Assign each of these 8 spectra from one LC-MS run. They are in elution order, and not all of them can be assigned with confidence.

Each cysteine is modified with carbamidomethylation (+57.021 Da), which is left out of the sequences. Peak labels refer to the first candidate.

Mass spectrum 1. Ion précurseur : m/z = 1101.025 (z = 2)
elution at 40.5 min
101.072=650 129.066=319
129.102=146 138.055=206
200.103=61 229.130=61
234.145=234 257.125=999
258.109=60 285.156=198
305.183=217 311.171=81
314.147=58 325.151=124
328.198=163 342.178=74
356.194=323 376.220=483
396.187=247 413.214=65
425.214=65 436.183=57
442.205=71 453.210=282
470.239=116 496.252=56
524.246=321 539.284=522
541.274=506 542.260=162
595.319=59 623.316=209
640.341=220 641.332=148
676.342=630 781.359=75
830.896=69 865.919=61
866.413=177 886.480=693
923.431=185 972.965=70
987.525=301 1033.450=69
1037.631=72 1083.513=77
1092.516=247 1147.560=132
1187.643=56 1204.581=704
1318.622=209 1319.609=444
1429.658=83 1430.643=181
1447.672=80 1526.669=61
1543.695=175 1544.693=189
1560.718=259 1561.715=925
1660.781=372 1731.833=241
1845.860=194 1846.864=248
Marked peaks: y2+ +SK = 234.145, y3+ +A = 305.183, y4+ +A = 376.220, y5+ +Y = 539.284, y6+ +H = 676.342, y8+ +PL = 886.480, y9+ +T = 987.525, y10+ +C = 1147.560, y11+ +G = 1204.581, y12+ +N[Deamidated] = 1319.609, y13+ +Q = 1447.672, y14+ +N = 1561.715, y14++ = 781.359, y15+ +V = 1660.781, y15++ = 830.896, y16++ +A = 866.413, y17+ +N = 1845.860, y17++ = 923.431, y18++ +V = 972.965, b2+ +GA = 129.066, b3+ +Q = 257.125, b4+ +V = 356.194, b5+ +N = 470.239, b6+ +A = 541.274, b7+ +V = 640.341, y1-H2O+ = 129.102, y13-H2O+ = 1429.658, y13-NH3+ = 1430.643, y14-H2O+ = 1543.695, y14-NH3+ = 1544.693, b5-NH3+ = 453.210, b6-NH3+ = 524.246, b7-NH3+ = 623.316, a2+ = 101.072, a3+ = 229.130, a4+ = 328.198, prec-NH3++ = 1092.516, int(AQ) = 200.103, int(VNA) = 285.156, int(QVN) = 342.178, int(AQVN) = 413.214, y17+ M+1 = 1846.864
First choice: GAQVNAVNQN[Deamidated]GCTPLHYAASK
Posterior probability: 98%
Competing matches: none
Chemical formula: C92H145N29O32S
Monoisotopic mass: 2200.0331 Da
Matched intensity: 83%

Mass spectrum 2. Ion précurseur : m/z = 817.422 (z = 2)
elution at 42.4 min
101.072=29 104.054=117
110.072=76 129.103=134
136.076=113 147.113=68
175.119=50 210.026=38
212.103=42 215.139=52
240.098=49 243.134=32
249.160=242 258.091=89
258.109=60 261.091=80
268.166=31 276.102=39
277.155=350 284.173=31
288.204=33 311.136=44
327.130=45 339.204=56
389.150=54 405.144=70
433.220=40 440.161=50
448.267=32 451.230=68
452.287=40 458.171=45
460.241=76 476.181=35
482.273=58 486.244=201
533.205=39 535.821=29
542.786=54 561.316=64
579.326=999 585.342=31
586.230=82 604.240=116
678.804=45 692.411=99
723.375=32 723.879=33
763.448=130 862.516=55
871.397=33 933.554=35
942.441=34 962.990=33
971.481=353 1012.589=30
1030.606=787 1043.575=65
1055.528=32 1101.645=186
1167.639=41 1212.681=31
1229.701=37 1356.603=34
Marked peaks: y1+ +K = 147.113, y2+ +H = 284.173, y4+ +PT = 482.273, y5+ +P = 579.326, y6+ +L = 692.411, y7+ +A = 763.448, y8+ +V = 862.516, y9+ +A = 933.554, y10+ +P = 1030.606, y11+ +A = 1101.645, y12+ +Q = 1229.701, b3+ +GSM = 276.102, b4+ +E = 405.144, b5+ +Q = 533.205, b6+ +A = 604.240, b9+ +PAV = 871.397, b10+ +A = 942.441, b11+ +L = 1055.528, y1-H2O+ = 129.103, y5-H2O+ = 561.316, y10-H2O+ = 1012.589, y12-NH3+ = 1212.681, b3-H2O+ = 258.091, b6-H2O+ = 586.230, int(EQ-H2O) = 240.098, int(EQ) = 258.109, int(ME) = 261.091, int(PAV) = 268.166, int(APAV) = 339.204, int(MEQ) = 389.150, int(PPTH) = 433.220, int(PAVAL) = 452.287, int(SMEQ) = 476.181, immonium Q = 101.072, immonium M = 104.054, immonium H = 110.072
First choice: GSMEQAPAVALPPTHK
Posterior probability: 99%
Competing matches: none
Chemical formula: C71H116N20O22S
Monoisotopic mass: 1632.8294 Da
Matched intensity: 64%

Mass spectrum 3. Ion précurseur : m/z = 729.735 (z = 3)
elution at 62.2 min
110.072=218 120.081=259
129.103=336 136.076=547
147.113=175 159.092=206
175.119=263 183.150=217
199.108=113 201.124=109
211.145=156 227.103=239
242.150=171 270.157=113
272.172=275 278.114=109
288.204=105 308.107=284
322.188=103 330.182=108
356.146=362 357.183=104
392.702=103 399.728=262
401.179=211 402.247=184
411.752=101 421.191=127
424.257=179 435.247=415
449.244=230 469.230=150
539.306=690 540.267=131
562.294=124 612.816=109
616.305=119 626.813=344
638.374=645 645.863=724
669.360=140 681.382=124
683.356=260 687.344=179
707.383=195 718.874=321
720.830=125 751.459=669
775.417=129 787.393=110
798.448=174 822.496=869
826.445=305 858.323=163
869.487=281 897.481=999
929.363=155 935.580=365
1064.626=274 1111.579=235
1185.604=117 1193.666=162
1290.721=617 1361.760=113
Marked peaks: y1+ +R = 175.119, y2+ +L = 288.204, y3+ +N = 402.247, y4+ +H = 539.306, y4++ = 270.157, y5+ +V = 638.374, y6+ +L = 751.459, y7+ +A = 822.496, y7++ = 411.752, y8+ +L = 935.580, y9+ +E = 1064.626, y10+ +E = 1193.666, y11+ +P = 1290.721, y11++ = 645.863, y12+ +A = 1361.760, y12++ = 681.382, b3+ +RED = 401.179, b5+ +KS = 616.305, b6++ +P = 357.183, b7+ +I = 826.445, b8+ +A = 897.481, b8++ = 449.244, b10++ +PE = 562.294, b11++ +E = 626.813, b12++ +L = 683.356, b13++ +A = 718.874, b14++ +L = 775.417, a7+ = 798.448, a8+ = 869.487, int(PI-CO) = 183.150, int(PE-CO) = 199.108, int(PI) = 211.145, int(PE) = 227.103, int(PEE) = 356.146, int(PEEL) = 469.230, int(PEELA) = 540.267, immonium H = 110.072
First choice: REDKSPIAPEELALVHNLR
Posterior probability: 99%
Competing matches: none
Chemical formula: C95H159N29O30
Monoisotopic mass: 2186.1808 Da
Matched intensity: 68%

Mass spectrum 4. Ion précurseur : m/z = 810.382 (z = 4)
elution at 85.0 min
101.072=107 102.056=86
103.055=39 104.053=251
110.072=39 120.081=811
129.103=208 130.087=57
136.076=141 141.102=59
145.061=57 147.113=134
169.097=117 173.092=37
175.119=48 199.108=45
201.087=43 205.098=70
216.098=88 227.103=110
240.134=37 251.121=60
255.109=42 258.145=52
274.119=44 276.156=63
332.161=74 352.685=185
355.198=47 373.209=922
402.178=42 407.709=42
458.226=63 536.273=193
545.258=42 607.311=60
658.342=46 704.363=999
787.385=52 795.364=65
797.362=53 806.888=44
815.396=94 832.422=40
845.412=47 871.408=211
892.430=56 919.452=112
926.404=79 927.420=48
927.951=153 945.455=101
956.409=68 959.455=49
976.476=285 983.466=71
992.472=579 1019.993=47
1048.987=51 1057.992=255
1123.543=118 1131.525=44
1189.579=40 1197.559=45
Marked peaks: y1+ +K = 147.113, y2+ +E = 276.156, y3+ +P = 373.209, y4+ +Y = 536.273, y5+ +A = 607.311, y6+ +P = 704.363, y6++ = 352.685, y7+ +Q = 832.422, y8+ +S = 919.452, y9+ +G = 976.476, y10+ +F = 1123.543, b2+ +AE = 201.087, b4+ +KE = 458.226, b5+ +S = 545.258, b6+ +L = 658.342, b7+ +E = 787.385, b9+ +SA = 945.455, b11+ +LM = 1189.579, b15++ = 806.888, b16++ +E = 871.408, b17++ +L = 927.951, b18++ +E = 992.472, b19++ +M = 1057.992, b20++ +F = 1131.525, y1-H2O+ = 129.103, y1-NH3+ = 130.087, y2-H2O+ = 258.145, y3-H2O+ = 355.198, y7-NH3+ = 815.396, y7-H2O++ = 407.709, y9-NH3+ = 959.455, b18-H2O++ = 983.466, b19-H2O++ = 1048.987, a2+ = 173.092, int(PA-CO) = 141.102, int(GS) = 145.061, int(PA) = 169.097, int(PE-CO) = 199.108, int(FG) = 205.098, int(SQ) = 216.098, int(PE) = 227.103, int(PAY) = 332.161, immonium Q = 101.072, immonium E = 102.056, immonium M = 104.053, immonium H = 110.072, immonium F = 120.081, immonium Y = 136.076
First choice: AEKESLESALMGTHQELEMFGSQPAYPEK selected as M+1
Posterior probability: 90%
Competing matches: none
Chemical formula: C140H217N35O49S2
Monoisotopic mass: 3236.5006 Da
Matched intensity: 90%

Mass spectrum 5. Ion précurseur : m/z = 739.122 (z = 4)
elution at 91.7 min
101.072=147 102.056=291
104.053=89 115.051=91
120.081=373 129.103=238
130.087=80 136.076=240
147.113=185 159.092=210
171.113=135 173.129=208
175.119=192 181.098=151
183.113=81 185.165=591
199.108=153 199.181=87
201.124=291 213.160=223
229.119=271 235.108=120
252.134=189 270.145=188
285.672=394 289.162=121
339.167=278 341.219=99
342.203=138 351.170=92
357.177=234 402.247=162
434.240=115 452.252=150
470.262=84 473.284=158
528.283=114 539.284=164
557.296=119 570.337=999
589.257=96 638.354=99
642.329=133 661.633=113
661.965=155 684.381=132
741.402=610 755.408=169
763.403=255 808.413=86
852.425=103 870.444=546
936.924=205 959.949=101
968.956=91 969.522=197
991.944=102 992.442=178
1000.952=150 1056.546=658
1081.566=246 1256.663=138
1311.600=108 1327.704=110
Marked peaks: y1+ +R = 175.119, y2+ +N = 289.162, y3+ +L = 402.247, y4+ +A = 473.284, y5+ +P = 570.337, y5++ = 285.672, y6+ +N = 684.381, y7+ +G = 741.402, y8+ +E = 870.444, y9+ +V = 969.522, y10+ +S = 1056.546, y12+ +SI = 1256.663, y13+ +A = 1327.704, y15++ +PT = 763.403, b2+ +LD = 229.119, b3+ +L = 342.203, b4+ +W = 528.283, b5+ +N = 642.329, b6+ +L = 755.408, b7-NH3+ = 852.425, a2+ = 201.124, int(PT-CO) = 171.113, int(PT-H2O) = 181.098, int(PT) = 199.108, int(PTA-H2O) = 252.134, int(PTA) = 270.145, int(PTAS) = 357.177, int(PTASI) = 470.262, int(PTASIS) = 557.296, immonium E = 102.056, immonium W = 159.092
First choice: LDLWNLNNDTEVPTASISVEGNPALNR selected as M+1
Posterior probability: 70%
Competing matches: LDLWNLNN[Deamidated]DTEVPTASISVEGNPALNR, 10%; LDLWNLN[Deamidated]NDTEVPTASISVEGNPALNR, 5%

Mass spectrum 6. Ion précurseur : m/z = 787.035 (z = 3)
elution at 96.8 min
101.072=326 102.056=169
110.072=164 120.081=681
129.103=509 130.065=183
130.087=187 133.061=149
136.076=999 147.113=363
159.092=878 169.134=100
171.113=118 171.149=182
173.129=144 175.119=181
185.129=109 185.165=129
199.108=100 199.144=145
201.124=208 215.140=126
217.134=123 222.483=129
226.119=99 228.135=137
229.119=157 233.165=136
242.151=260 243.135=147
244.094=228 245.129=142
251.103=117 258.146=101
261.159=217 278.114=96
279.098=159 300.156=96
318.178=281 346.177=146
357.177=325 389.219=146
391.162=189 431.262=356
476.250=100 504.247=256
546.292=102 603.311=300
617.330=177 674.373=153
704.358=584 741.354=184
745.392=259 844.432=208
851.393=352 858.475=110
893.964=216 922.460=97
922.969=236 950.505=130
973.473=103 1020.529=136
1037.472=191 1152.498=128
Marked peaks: y1+ +K = 147.113, y2+ +N = 261.159, y3+ +G = 318.178, y4+ +L = 431.262, y5+ +D = 546.292, y6+ +G = 603.311, y7+ +T = 704.358, y8+ +M[Oxidation] = 851.393, y9+ +W = 1037.472, y10+ +D = 1152.498, b2+ +ID = 229.119, b3+ +Q = 357.177, b4+ +F = 504.247, b5+ +L = 617.330, b6+ +Q = 745.392, b7+ +L = 858.475, y1-H2O+ = 129.103, y1-NH3+ = 130.087, y9-CH4SO+ = 973.473, a2+ = 201.124, a4+ = 476.250, int(LG) = 171.113, int(LA) = 185.129, int(LQ) = 242.151, int(DQ) = 244.094, int(DY-CO) = 251.103, int(DY) = 279.098, int(LAD) = 300.156, int(QFL) = 389.219, int(DQF) = 391.162, immonium Q = 101.072, immonium F = 120.081, immonium Y = 136.076, immonium W = 159.092
First choice: IDQFLQLADYDWM[Oxidation]TGDLGNK
Posterior probability: 99%
Competing matches: none
Chemical formula: C105H155N25O35S
Monoisotopic mass: 2358.0838 Da
Matched intensity: 69%

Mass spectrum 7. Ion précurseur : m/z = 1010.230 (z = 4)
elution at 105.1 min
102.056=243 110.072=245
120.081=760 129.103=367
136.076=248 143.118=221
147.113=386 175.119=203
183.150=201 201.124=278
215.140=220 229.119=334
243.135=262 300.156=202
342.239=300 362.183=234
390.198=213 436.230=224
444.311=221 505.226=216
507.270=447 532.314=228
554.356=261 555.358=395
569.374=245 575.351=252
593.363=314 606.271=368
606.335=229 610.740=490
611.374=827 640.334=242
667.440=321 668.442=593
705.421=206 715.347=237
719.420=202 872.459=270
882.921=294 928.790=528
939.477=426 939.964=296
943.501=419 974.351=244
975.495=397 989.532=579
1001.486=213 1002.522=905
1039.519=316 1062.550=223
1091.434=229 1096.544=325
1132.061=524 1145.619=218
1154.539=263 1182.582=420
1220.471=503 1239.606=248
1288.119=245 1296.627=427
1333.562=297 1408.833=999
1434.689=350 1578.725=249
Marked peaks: y1+ +K = 147.113, y3+ +EN = 390.198, y4+ +D = 505.226, y5+ +T = 606.271, y13+ = 1578.725, y15++ +SV = 882.921, y18++ +SLL = 1039.519, y19++ +N = 1096.544, y20++ +A = 1132.061, y21++ +T = 1182.582, y22++ +N = 1239.606, y23++ +N = 1296.627, b9+ = 1091.434, b10+ +E = 1220.471, b10++ = 610.740, b11+ +L = 1333.562, y1-H2O+ = 129.103, y23-NH3++ = 1288.119, b8-H2O+ = 974.351, a1+ = 102.056, immonium H = 110.072, immonium F = 120.081
First choice: EMDQHFGM[Oxidation]VELLNNTANSLLSVCEIDKEVVTDENK
Posterior probability: 55%
Competing matches: EM[Oxidation]DQHFGMVELLNNTANSLLSVCEIDKEVVTDENK, 35%
The peaks do not settle the modification site.

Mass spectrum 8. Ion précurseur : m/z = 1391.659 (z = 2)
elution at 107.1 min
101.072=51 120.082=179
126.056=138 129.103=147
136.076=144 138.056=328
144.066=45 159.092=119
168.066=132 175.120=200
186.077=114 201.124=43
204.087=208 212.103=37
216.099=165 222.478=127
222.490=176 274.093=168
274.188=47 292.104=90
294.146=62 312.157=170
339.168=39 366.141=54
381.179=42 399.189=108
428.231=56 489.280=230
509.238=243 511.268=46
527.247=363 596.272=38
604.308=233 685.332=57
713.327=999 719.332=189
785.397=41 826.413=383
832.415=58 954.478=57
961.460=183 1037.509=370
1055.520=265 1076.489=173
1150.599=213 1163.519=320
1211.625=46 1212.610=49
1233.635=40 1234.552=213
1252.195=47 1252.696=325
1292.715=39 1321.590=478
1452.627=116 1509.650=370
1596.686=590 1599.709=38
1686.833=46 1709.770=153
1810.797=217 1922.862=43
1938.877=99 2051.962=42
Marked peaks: y1+ +R = 175.120, y2+ +V = 274.188, y4+ +SQ = 489.280, y5+ +D = 604.308, y6+ +D = 719.332, y7+ +L = 832.415, y8+ +E = 961.460, y9+ +D = 1076.489, y10+ +S = 1163.519, y11+ +A = 1234.552, y12+ +S = 1321.590, y13+ +M = 1452.627, y14+ +G = 1509.650, y15+ +S = 1596.686, y16+ +L = 1709.770, y18+ +QT = 1938.877, y19+ +L = 2051.962, b2-H2O+ = 212.103, b3-NH3+ = 312.157, b4-NH3+ = 399.189, b5-NH3+ = 527.247, b6-NH3+ = 713.327, b7-NH3+ = 826.413, b8-NH3+ = 954.478, b9-NH3+ = 1055.520, a1+ = 101.072, int(TV) = 201.124, int(SQ) = 216.099, int(QWL) = 428.231, immonium W = 159.092
First choice: QTVSQWLQTLSGMSASDELDDSQVR selected as M+1
Posterior probability: 90%
Competing matches: none
Chemical formula: C115H185N33O45S
Monoisotopic mass: 2780.2923 Da
Matched intensity: 61%

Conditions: Taxon: Homo sapiens. Recorded for this sample: material: bladder tissue; method: LC-MS/MS, Q Exactive HF. Protease: trypsin. Fragment ions were generated by HCD.